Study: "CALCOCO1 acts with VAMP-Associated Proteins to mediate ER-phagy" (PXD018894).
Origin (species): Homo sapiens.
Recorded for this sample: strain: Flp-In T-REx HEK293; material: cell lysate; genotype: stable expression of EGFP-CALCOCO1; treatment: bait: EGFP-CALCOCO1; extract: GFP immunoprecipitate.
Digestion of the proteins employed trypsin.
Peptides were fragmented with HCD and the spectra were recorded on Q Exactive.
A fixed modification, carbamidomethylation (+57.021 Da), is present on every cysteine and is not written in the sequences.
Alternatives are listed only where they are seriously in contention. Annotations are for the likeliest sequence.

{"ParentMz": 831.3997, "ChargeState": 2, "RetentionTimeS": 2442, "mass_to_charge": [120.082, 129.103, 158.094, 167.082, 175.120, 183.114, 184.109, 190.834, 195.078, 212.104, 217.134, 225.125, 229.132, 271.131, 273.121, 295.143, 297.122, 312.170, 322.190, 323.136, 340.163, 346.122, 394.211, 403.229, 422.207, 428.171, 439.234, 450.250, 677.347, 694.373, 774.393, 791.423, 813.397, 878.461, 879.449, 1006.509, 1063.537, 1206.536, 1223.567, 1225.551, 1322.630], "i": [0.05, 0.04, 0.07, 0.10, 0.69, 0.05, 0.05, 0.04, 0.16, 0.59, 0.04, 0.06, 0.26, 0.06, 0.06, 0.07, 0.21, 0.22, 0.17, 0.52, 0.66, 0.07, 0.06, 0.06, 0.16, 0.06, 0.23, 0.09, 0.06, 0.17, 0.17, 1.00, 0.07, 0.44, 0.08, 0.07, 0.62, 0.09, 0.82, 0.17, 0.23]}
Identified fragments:
  120.082 immonium F
  158.094 y1-NH3
  175.120 y1
  184.109 a2
  195.078 b2-NH3
  212.104 b2
  273.121 int. GQS
  312.170 a3
  322.190 y2
  323.136 b3-NH3
  340.163 b3
  346.122 int. CGQ
  422.207 b4-NH3
  439.234 b4
  450.250 y3
  677.347 y5-NH3
  694.373 y5
  774.393 y6-NH3
  791.423 y6
  878.461 y7
  1006.509 y8
  1063.537 y9
  1206.536 y10-NH3
  1223.567 y10
  1322.630 y11
Top hit: [Delta:H(2)C(2)]-QGQVCGQSPPFQFR
Chance of being right: 85%
Modifications: an acetaldehyde adduct on the N-terminus
Error: +4.1 ppm
Share of listed intensity explained: 84%
Protein match: Calcium-binding and coiled-coil domain-containing protein 1 (CALCOCO1, Q9P1Z2)
Protein positions: 106-119
Precursor neutral mass: 1660.785 Da